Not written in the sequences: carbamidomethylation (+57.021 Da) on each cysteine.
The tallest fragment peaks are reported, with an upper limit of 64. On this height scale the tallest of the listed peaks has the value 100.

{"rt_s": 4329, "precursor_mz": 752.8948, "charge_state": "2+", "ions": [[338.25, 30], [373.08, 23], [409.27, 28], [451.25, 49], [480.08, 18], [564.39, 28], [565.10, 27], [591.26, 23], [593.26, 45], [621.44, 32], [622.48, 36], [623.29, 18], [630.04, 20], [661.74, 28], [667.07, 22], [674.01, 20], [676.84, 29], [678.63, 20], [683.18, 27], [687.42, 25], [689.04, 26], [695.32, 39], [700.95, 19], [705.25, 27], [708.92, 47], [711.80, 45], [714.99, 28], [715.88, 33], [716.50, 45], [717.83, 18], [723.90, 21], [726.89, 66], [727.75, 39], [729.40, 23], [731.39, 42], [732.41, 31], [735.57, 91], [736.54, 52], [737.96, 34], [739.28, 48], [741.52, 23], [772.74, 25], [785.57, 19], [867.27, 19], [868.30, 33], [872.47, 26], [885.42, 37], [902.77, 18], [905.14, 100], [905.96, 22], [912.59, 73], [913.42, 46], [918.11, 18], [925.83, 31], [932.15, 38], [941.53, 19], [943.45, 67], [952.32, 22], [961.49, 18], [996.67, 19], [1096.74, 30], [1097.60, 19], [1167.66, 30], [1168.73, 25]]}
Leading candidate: NYMALYGAGLLYR (confidence 99%)
Elemental formula: C70H105N17O18S | Precursor error: +13.7 ppm | Matched intensity: 22% | Cleavages seen: 7 of 12 | Measured neutral mass: 1503.775 Da
Explained peaks: 338.25: y2 | 409.27: b3 | 451.25: y3 | 480.08: b4 | 564.39: y4 | 593.26: b5 | 621.44: y5 | 912.59: y8 | 913.42: y8 13C | 941.53: b9 | 1096.74: y10 | 1097.60: y10 13C | 1167.66: b11 | 1168.73: b11 13C

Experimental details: The sample: organism: Azotobacter chroococcum; strain: NCIMB 8003; material: cells. Protein cleavage by trypsin. The measurements used Orbitrap Fusion as the mass spectrometer and CID for fragmentation. Low-resolution MS/MS; allow 0.5 m/z on fragment masses.